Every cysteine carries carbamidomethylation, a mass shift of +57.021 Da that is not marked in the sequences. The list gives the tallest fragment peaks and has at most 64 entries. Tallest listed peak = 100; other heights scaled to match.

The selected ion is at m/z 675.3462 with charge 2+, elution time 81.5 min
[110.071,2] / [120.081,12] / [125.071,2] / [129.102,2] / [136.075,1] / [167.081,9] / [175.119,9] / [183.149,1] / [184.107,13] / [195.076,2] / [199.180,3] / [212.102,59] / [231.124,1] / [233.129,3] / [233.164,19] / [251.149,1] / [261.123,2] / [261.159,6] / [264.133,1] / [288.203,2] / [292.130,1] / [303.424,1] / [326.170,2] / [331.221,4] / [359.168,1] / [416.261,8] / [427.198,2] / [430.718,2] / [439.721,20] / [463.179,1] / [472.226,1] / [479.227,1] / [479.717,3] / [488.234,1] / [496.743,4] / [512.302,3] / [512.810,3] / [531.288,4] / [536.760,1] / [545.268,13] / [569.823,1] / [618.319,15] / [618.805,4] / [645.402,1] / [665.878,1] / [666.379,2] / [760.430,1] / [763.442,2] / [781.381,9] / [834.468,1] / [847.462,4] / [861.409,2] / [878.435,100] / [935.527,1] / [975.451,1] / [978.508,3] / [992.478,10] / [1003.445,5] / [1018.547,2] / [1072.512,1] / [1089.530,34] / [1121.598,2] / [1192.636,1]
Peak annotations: 175.119 y1 +R, 288.203 y2 +I, 416.261 y3 +Q, 531.288 y4 +D, 618.319 y5 +S, 781.381 y6 +Y, 878.435 y7 +P, 439.721 y7++, 992.478 y8 +N, 496.743 y8++, 1089.530 y9 +P, 545.268 y9++, 618.805 y10++ +F, 261.159 b2 +IF, 861.409 y7-NH3, 430.718 y7-H2O++, 975.451 y8-NH3, 488.234 y8-NH3++, 1072.512 y9-NH3, 536.760 y9-NH3++, 233.164 a2, 184.107 internal PN-CO, 212.102 internal PN, 233.129 internal PY-CO, 261.123 internal PY, 359.168 internal FPN, 463.179 internal PYSD, 120.081 Imm-F, 136.075 Imm-Y
Putative peptide: IFPNPYSDQIR
Confidence in the match: 99%
Theoretical neutral mass: 1348.6776 Da | Precursor mass error: +0.2 ppm | Source protein: Nitroreductase domain-containing protein (BATR1942_19600, A0ABM5M415) | Position in protein: 94-104 | Protein's organism: Bacillus atrophaeus | Neutral mass: 1348.678 Da | Order not shown by the fragments: none

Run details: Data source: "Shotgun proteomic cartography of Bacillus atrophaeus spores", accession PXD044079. Sample species: Bacillus atrophaeus ATCC 9372. Recorded for this sample: strain: ATCC 9372; material: spores; extract: SDS-PAGE single band, trypsin digest. Protease: trypsin. Spectra were acquired on Q Exactive HF.